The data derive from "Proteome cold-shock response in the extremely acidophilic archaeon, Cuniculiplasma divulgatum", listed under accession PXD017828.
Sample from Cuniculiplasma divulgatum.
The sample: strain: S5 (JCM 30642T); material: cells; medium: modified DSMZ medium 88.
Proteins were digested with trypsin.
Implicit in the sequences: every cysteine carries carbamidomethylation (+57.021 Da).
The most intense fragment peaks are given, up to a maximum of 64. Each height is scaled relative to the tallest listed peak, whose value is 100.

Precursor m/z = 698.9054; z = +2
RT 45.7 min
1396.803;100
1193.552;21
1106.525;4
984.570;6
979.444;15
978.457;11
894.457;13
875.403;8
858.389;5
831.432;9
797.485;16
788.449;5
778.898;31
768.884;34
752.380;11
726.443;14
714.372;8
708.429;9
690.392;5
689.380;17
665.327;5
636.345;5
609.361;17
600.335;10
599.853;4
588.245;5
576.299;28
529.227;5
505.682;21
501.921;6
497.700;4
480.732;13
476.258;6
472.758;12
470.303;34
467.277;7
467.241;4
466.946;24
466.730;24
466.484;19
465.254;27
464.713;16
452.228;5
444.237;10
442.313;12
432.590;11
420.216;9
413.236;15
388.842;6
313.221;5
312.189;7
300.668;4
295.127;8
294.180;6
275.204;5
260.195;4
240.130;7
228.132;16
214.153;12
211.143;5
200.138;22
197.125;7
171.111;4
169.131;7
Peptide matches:
1. TPITPVVIGDEKK | 0.99
Residues whose order the peaks leave open: T1-P2, P5-V6, G9-E11
Peak identities:
y2: 275.204
y5: 576.299
y6: 689.380
y7: 788.449
y9: 984.570
y11(2+): 599.853
b3: 312.189
b4: 413.236
b6: 609.361
b7: 708.429
b3-18: 294.180
a2: 171.111
precursor-17(2+): 690.392
precursor: 1396.803